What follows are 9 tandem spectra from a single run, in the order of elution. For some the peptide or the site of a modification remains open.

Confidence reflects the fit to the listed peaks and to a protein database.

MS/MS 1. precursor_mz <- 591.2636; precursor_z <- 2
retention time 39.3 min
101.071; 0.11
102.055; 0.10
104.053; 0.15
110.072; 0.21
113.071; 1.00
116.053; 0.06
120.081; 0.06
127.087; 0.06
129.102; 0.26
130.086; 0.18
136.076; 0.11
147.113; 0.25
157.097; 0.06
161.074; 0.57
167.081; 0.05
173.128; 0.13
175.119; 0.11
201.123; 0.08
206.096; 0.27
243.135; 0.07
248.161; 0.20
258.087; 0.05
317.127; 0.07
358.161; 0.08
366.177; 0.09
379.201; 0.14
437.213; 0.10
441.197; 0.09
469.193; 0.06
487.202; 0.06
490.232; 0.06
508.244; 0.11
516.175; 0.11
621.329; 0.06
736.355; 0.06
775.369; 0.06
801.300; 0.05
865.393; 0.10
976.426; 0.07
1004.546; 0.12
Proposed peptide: (cam)-MQEDIEMTK
Conf.: 75%
Neutral mass: 1180.513 Da
Fragment ions:
101.071; 0.11 "imm. Q"
102.055; 0.10 "imm. E"
104.053; 0.15 "imm. M"
110.072; 0.21 "n/a"
113.071; 1.00 "n/a"
116.053; 0.06 "n/a"
120.081; 0.06 "n/a"
127.087; 0.06 "n/a"
129.102; 0.26 "y1-H2O"
130.086; 0.18 "y1-NH3"
136.076; 0.11 "n/a"
147.113; 0.25 "y1"
157.097; 0.06 "n/a"
161.074; 0.57 "a1"
167.081; 0.05 "n/a"
173.128; 0.13 "n/a"
175.119; 0.11 "n/a"
201.123; 0.08 "n/a"
206.096; 0.27 "n/a"
243.135; 0.07 "n/a"
248.161; 0.20 "y2"
258.087; 0.05 "n/a"
317.127; 0.07 "b2"
358.161; 0.08 "internal-EDI"
366.177; 0.09 "n/a"
379.201; 0.14 "y3"
437.213; 0.10 "n/a"
441.197; 0.09 "n/a"
469.193; 0.06 "n/a"
487.202; 0.06 "internal-EDIE"
490.232; 0.06 "y4-H2O"
508.244; 0.11 "y4"
516.175; 0.11 "n/a"
621.329; 0.06 "y5"
736.355; 0.06 "y6"
775.369; 0.06 "n/a"
801.300; 0.05 "n/a"
865.393; 0.10 "y7"
976.426; 0.07 "y8-NH3"
1004.546; 0.12 "n/a"

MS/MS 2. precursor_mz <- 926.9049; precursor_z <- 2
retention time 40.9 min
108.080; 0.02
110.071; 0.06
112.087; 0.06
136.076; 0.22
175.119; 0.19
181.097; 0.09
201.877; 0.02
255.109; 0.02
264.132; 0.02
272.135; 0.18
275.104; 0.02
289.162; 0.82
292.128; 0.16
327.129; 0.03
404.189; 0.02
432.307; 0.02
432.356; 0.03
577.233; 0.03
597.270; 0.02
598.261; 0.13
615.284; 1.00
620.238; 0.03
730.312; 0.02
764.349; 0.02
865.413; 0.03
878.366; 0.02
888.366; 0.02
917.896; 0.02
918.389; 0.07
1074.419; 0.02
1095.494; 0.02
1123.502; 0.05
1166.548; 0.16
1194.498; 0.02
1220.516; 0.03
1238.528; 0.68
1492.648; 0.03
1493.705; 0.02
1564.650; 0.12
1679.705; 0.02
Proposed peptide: YQLSIHETEDPNDNR plus a sodium ion in place of a proton (+21.982 Da), site not determined
Conf.: 40%
Neutral mass: 1851.795 Da
Fragment ions:
108.080; 0.02 "n/a"
110.071; 0.06 "imm. H"
112.087; 0.06 "imm. R-NH3"
136.076; 0.22 "imm. Y"
175.119; 0.19 "y1"
181.097; 0.09 "n/a"
201.877; 0.02 "n/a"
255.109; 0.02 "n/a"
264.132; 0.02 "a2"
272.135; 0.18 "y2-NH3"
275.104; 0.02 "b2-NH3"
289.162; 0.82 "y2"
292.128; 0.16 "b2"
327.129; 0.03 "internal-DPN"
404.189; 0.02 "y3"
432.307; 0.02 "n/a"
432.356; 0.03 "n/a"
577.233; 0.03 "n/a"
597.270; 0.02 "y5-H2O"
598.261; 0.13 "y5-NH3"
615.284; 1.00 "y5"
620.238; 0.03 "n/a"
730.312; 0.02 "y6"
764.349; 0.02 "n/a"
865.413; 0.03 "n/a"
878.366; 0.02 "n/a"
888.366; 0.02 "n/a"
917.896; 0.02 "p-H2O^2+"
918.389; 0.07 "p-NH3^2+"
1074.419; 0.02 "n/a"
1095.494; 0.02 "n/a"
1123.502; 0.05 "b9"
1166.548; 0.16 "n/a"
1194.498; 0.02 "n/a"
1220.516; 0.03 "b10-H2O"
1238.528; 0.68 "b10"
1492.648; 0.03 "n/a"
1493.705; 0.02 "n/a"
1564.650; 0.12 "b13"
1679.705; 0.02 "n/a"

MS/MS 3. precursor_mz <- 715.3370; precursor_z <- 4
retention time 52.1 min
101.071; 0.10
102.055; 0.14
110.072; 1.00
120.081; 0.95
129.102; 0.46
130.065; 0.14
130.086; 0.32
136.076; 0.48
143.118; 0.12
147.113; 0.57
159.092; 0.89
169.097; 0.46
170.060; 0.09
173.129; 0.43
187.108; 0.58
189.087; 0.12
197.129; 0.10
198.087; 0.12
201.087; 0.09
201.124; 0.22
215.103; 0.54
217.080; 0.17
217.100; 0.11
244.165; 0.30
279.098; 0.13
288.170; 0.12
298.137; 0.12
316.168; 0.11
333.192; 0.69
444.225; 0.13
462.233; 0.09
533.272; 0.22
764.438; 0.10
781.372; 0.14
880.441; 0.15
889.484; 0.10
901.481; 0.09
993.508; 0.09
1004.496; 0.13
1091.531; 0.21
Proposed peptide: VDTVNNMADELINSGH(cam)SDAATIAEWK
Conf.: 25%
Alternatives: VDTVNNM(cam)ADELINSGHSDAATIAEWK, probability 5%
Same sequence; the site is what is uncertain.
Neutral mass: 2857.319 Da
Fragment ions (first sequence):
101.071; 0.10 "n/a"
102.055; 0.14 "imm. E"
110.072; 1.00 "imm. H"
120.081; 0.95 "n/a"
129.102; 0.46 "y1-H2O"
130.065; 0.14 "n/a"
130.086; 0.32 "y1-NH3"
136.076; 0.48 "n/a"
143.118; 0.12 "n/a"
147.113; 0.57 "y1"
159.092; 0.89 "imm. W"
169.097; 0.46 "n/a"
170.060; 0.09 "n/a"
173.129; 0.43 "internal-TV-CO"
187.108; 0.58 "a2"
189.087; 0.12 "internal-DT-CO"
197.129; 0.10 "n/a"
198.087; 0.12 "n/a"
201.087; 0.09 "internal-AE"
201.124; 0.22 "internal-TV"
215.103; 0.54 "b2"
217.080; 0.17 "internal-DT"
217.100; 0.11 "n/a"
244.165; 0.30 "n/a"
279.098; 0.13 "n/a"
288.170; 0.12 "n/a"
298.137; 0.12 "b3-H2O"
316.168; 0.11 "y2-NH3"
333.192; 0.69 "y2"
444.225; 0.13 "y3-H2O"
462.233; 0.09 "y3"
533.272; 0.22 "y4"
764.438; 0.10 "n/a"
781.372; 0.14 "n/a"
880.441; 0.15 "n/a"
889.484; 0.10 "y8"
901.481; 0.09 "n/a"
993.508; 0.09 "n/a"
1004.496; 0.13 "y9"
1091.531; 0.21 "y10"

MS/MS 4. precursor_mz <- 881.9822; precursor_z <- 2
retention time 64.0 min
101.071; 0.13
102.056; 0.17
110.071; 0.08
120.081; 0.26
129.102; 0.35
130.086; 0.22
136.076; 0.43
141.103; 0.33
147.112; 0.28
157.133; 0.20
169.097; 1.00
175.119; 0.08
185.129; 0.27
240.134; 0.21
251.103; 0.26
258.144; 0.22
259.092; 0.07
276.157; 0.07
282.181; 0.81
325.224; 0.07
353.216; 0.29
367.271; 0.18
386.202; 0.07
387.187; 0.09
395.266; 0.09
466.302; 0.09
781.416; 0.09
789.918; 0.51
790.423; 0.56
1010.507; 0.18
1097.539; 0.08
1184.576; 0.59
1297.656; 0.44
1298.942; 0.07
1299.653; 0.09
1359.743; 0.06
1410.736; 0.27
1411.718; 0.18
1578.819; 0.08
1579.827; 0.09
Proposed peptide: IAPALISSGISVVEQEK, carrying a sodium ion in place of a proton (+21.982 Da) at an undetermined site
Conf.: 90%
Protein: Gamma-enolase (Eno2, P17183)
Neutral mass: 1761.950 Da
Fragment ions:
101.071; 0.13 "imm. Q"
102.056; 0.17 "imm. E"
110.071; 0.08 "n/a"
120.081; 0.26 "n/a"
129.102; 0.35 "y1-H2O"
130.086; 0.22 "y1-NH3"
136.076; 0.43 "n/a"
141.103; 0.33 "internal-AP-CO"
147.112; 0.28 "y1"
157.133; 0.20 "a2"
169.097; 1.00 "internal-AP"
175.119; 0.08 "n/a"
185.129; 0.27 "b2"
240.134; 0.21 "internal-APA"
251.103; 0.26 "n/a"
258.144; 0.22 "y2-H2O"
259.092; 0.07 "n/a"
276.157; 0.07 "y2"
282.181; 0.81 "b3"
325.224; 0.07 "a4"
353.216; 0.29 "b4"
367.271; 0.18 "n/a"
386.202; 0.07 "y3-H2O"
387.187; 0.09 "y3-NH3"
395.266; 0.09 "internal-PALI"
466.302; 0.09 "b5"
781.416; 0.09 "n/a"
789.918; 0.51 "y15^2+"
790.423; 0.56 "y15^2+ isotope"
1010.507; 0.18 "y9"
1097.539; 0.08 "y10"
1184.576; 0.59 "y11"
1297.656; 0.44 "y12"
1298.942; 0.07 "n/a"
1299.653; 0.09 "n/a"
1359.743; 0.06 "b14"
1410.736; 0.27 "y13"
1411.718; 0.18 "n/a"
1578.819; 0.08 "y15"
1579.827; 0.09 "y15 isotope"

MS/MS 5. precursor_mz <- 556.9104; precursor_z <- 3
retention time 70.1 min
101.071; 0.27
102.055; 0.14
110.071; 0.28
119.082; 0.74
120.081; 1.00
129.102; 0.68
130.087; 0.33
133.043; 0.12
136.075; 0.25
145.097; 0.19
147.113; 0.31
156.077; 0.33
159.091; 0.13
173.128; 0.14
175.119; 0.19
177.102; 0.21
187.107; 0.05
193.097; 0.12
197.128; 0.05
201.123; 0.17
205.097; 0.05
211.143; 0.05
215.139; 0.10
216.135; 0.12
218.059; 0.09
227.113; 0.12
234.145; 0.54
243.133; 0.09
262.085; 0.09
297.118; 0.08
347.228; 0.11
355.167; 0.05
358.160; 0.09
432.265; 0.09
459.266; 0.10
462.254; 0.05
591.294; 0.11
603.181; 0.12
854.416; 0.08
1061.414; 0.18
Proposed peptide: TC(cam)GFDFSGALEDISK and a sodium ion in place of a proton (+21.982 Da), position not fixed by the fragments
Conf.: 40%
Neutral mass: 1667.709 Da
Fragment ions:
101.071; 0.27 "n/a"
102.055; 0.14 "n/a"
110.071; 0.28 "n/a"
119.082; 0.74 "n/a"
120.081; 1.00 "imm. F"
129.102; 0.68 "y1-H2O"
130.087; 0.33 "y1-NH3"
133.043; 0.12 "imm. C(cam)"
136.075; 0.25 "n/a"
145.097; 0.19 "n/a"
147.113; 0.31 "y1"
156.077; 0.33 "n/a"
159.091; 0.13 "n/a"
173.128; 0.14 "n/a"
175.119; 0.19 "n/a"
177.102; 0.21 "n/a"
187.107; 0.05 "n/a"
193.097; 0.12 "n/a"
197.128; 0.05 "n/a"
201.123; 0.17 "n/a"
205.097; 0.05 "n/a"
211.143; 0.05 "n/a"
215.139; 0.10 "n/a"
216.135; 0.12 "y2-H2O"
218.059; 0.09 "n/a"
227.113; 0.12 "n/a"
234.145; 0.54 "y2"
243.133; 0.09 "n/a"
262.085; 0.09 "b2"
297.118; 0.08 "n/a"
347.228; 0.11 "y3"
355.167; 0.05 "y6-NH3^2+"
358.160; 0.09 "n/a"
432.265; 0.09 "n/a"
459.266; 0.10 "n/a"
462.254; 0.05 "y4"
591.294; 0.11 "n/a"
603.181; 0.12 "n/a"
854.416; 0.08 "y8"
1061.414; 0.18 "n/a"

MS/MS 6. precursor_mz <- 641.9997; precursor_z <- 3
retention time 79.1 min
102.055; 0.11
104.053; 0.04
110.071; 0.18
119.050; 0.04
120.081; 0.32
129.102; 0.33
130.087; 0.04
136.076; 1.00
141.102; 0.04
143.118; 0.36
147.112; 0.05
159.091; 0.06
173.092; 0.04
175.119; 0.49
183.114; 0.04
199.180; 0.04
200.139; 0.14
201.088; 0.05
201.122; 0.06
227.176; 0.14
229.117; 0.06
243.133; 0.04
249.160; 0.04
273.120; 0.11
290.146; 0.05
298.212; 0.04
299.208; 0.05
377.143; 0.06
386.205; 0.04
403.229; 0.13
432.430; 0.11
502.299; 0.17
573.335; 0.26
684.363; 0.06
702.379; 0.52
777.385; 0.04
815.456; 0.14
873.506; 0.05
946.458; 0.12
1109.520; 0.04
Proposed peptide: (cam)-LKDFNVGDYIEAVLDR
Conf.: 70%
Neutral mass: 1922.977 Da
Fragment ions:
102.055; 0.11 "imm. E"
104.053; 0.04 "n/a"
110.071; 0.18 "n/a"
119.050; 0.04 "n/a"
120.081; 0.32 "imm. F"
129.102; 0.33 "n/a"
130.087; 0.04 "n/a"
136.076; 1.00 "imm. Y"
141.102; 0.04 "b2-H2O^2+"
143.118; 0.36 "a1"
147.112; 0.05 "n/a"
159.091; 0.06 "n/a"
173.092; 0.04 "internal-EA-CO"
175.119; 0.49 "y1"
183.114; 0.04 "n/a"
199.180; 0.04 "n/a"
200.139; 0.14 "n/a"
201.088; 0.05 "internal-EA"
201.122; 0.06 "internal-LD-CO"
227.176; 0.14 "n/a"
229.117; 0.06 "internal-LD"
243.133; 0.04 "internal-IE"
249.160; 0.04 "n/a"
273.120; 0.11 "y2-NH3"
290.146; 0.05 "y2"
298.212; 0.04 "n/a"
299.208; 0.05 "b2"
377.143; 0.06 "internal-DFN"
386.205; 0.04 "y3-NH3"
403.229; 0.13 "y3"
432.430; 0.11 "n/a"
502.299; 0.17 "y4"
573.335; 0.26 "y5"
684.363; 0.06 "y6-H2O"
702.379; 0.52 "y6"
777.385; 0.04 "n/a"
815.456; 0.14 "y7"
873.506; 0.05 "n/a"
946.458; 0.12 "b8"
1109.520; 0.04 "b9"

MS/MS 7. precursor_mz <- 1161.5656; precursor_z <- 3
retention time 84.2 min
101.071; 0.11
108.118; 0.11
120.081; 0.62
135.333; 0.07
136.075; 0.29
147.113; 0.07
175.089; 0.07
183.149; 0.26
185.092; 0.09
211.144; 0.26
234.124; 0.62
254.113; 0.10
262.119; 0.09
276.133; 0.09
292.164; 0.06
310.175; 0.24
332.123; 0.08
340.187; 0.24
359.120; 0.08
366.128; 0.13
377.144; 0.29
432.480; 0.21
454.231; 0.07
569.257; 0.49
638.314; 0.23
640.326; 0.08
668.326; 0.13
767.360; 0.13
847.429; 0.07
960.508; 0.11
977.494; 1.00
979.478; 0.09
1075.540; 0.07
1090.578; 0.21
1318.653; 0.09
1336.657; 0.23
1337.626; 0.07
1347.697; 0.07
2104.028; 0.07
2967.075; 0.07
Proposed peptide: (cam)-GFDPSSPVLHELTFQAMSYDLLPIENDVYK
Conf.: 40%
Neutral mass: 3481.675 Da
Fragment ions:
101.071; 0.11 "imm. Q"
108.118; 0.11 "n/a"
120.081; 0.62 "imm. F"
135.333; 0.07 "n/a"
136.075; 0.29 "imm. Y"
147.113; 0.07 "y1"
175.089; 0.07 "n/a"
183.149; 0.26 "internal-LP-CO"
185.092; 0.09 "internal-PS"
211.144; 0.26 "internal-LP"
234.124; 0.62 "a2"
254.113; 0.10 "n/a"
262.119; 0.09 "b2"
276.133; 0.09 "internal-FQ"
292.164; 0.06 "y2-H2O"
310.175; 0.24 "y2"
332.123; 0.08 "n/a"
340.187; 0.24 "internal-PIE"
359.120; 0.08 "internal-END"
366.128; 0.13 "internal-SYD"
377.144; 0.29 "b3"
432.480; 0.21 "n/a"
454.231; 0.07 "internal-PIEN"
569.257; 0.49 "internal-PIEND"
638.314; 0.23 "y5"
640.326; 0.08 "n/a"
668.326; 0.13 "internal-PIENDV"
767.360; 0.13 "y6"
847.429; 0.07 "n/a"
960.508; 0.11 "n/a"
977.494; 1.00 "y8"
979.478; 0.09 "n/a"
1075.540; 0.07 "n/a"
1090.578; 0.21 "y9"
1318.653; 0.09 "b12-H2O"
1336.657; 0.23 "b12"
1337.626; 0.07 "n/a"
1347.697; 0.07 "n/a"
2104.028; 0.07 "n/a"
2967.075; 0.07 "n/a"

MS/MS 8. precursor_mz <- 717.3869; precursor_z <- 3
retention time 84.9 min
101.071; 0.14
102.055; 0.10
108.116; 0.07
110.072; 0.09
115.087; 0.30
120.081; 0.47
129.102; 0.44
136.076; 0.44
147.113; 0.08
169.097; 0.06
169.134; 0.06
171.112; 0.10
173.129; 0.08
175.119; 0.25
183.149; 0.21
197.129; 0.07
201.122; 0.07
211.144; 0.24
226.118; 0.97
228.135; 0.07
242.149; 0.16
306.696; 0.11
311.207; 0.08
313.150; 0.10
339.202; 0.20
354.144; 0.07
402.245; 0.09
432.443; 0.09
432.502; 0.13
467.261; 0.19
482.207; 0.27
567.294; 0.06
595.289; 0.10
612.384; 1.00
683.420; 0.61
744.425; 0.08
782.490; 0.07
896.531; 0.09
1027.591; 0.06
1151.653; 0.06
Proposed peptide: C(pyrocam)LPQIQLYGPTNVAPIINR
Conf.: 70%
Neutral mass: 2149.139 Da
Fragment ions:
101.071; 0.14 "imm. Q"
102.055; 0.10 "n/a"
108.116; 0.07 "n/a"
110.072; 0.09 "n/a"
115.087; 0.30 "n/a"
120.081; 0.47 "n/a"
129.102; 0.44 "n/a"
136.076; 0.44 "imm. Y"
147.113; 0.08 "n/a"
169.097; 0.06 "n/a"
169.134; 0.06 "n/a"
171.112; 0.10 "n/a"
173.129; 0.08 "n/a"
175.119; 0.25 "y1"
183.149; 0.21 "n/a"
197.129; 0.07 "n/a"
201.122; 0.07 "n/a"
211.144; 0.24 "n/a"
226.118; 0.97 "n/a"
228.135; 0.07 "n/a"
242.149; 0.16 "n/a"
306.696; 0.11 "y5^2+"
311.207; 0.08 "n/a"
313.150; 0.10 "internal-PTN"
339.202; 0.20 "internal-LPQ"
354.144; 0.07 "b3"
402.245; 0.09 "y3"
432.443; 0.09 "n/a"
432.502; 0.13 "n/a"
467.261; 0.19 "internal-PQIQ"
482.207; 0.27 "b4"
567.294; 0.06 "a5"
595.289; 0.10 "b5"
612.384; 1.00 "y5"
683.420; 0.61 "y6"
744.425; 0.08 "n/a"
782.490; 0.07 "y7"
896.531; 0.09 "y8"
1027.591; 0.06 "n/a"
1151.653; 0.06 "y11"

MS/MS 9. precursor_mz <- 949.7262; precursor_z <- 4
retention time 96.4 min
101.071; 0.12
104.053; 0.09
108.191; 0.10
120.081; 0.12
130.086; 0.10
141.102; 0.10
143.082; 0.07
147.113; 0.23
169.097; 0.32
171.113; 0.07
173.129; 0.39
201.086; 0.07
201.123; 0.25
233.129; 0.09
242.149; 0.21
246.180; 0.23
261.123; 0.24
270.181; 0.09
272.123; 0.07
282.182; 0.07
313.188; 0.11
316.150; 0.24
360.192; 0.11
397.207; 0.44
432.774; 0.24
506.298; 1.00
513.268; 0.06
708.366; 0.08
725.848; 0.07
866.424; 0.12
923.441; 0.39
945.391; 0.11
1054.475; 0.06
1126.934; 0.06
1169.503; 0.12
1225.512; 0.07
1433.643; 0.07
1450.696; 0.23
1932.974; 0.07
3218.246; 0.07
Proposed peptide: SLDYDFQNNQLLVGIIQAAELPALDMGGTSDPYVK
Conf.: 90%
Modified residues: none
Protein: Synaptotagmin-1 (Syt1, P46096)
Neutral mass: 3794.876 Da
Specificity: one end was not made by the enzyme
Fragment ions:
101.071; 0.12 "imm. Q"
104.053; 0.09 "imm. M"
108.191; 0.10 "n/a"
120.081; 0.12 "imm. F"
130.086; 0.10 "y1-NH3"
141.102; 0.10 "internal-PA-CO"
143.082; 0.07 "internal-AA"
147.113; 0.23 "y1"
169.097; 0.32 "internal-PA"
171.113; 0.07 "internal-GI"
173.129; 0.39 "a2"
201.086; 0.07 "internal-AE"
201.123; 0.25 "b2"
233.129; 0.09 "internal-PY-CO"
242.149; 0.21 "internal-QL"
246.180; 0.23 "y2"
261.123; 0.24 "internal-PY"
270.181; 0.09 "internal-LVG"
272.123; 0.07 "internal-AAE"
282.182; 0.07 "internal-LPA"
313.188; 0.11 "internal-IQA"
316.150; 0.24 "b3"
360.192; 0.11 "internal-PYV"
397.207; 0.44 "internal-PALD"
432.774; 0.24 "n/a"
506.298; 1.00 "y4"
513.268; 0.06 "n/a"
708.366; 0.08 "y6"
725.848; 0.07 "y14^2+"
866.424; 0.12 "y8"
923.441; 0.39 "y9"
945.391; 0.11 "n/a"
1054.475; 0.06 "y10"
1126.934; 0.06 "n/a"
1169.503; 0.12 "y11"
1225.512; 0.07 "b10"
1433.643; 0.07 "b12-H2O"
1450.696; 0.23 "y14"
1932.974; 0.07 "n/a"
3218.246; 0.07 "n/a"

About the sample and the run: The sample was obtained from Mus musculus. Sample details: strain: C57BL/6J; material: hippocampus; time: 7 days after status epilepticus induction. The proteins were cleaved with trypsin. Which instrument? Q Exactive.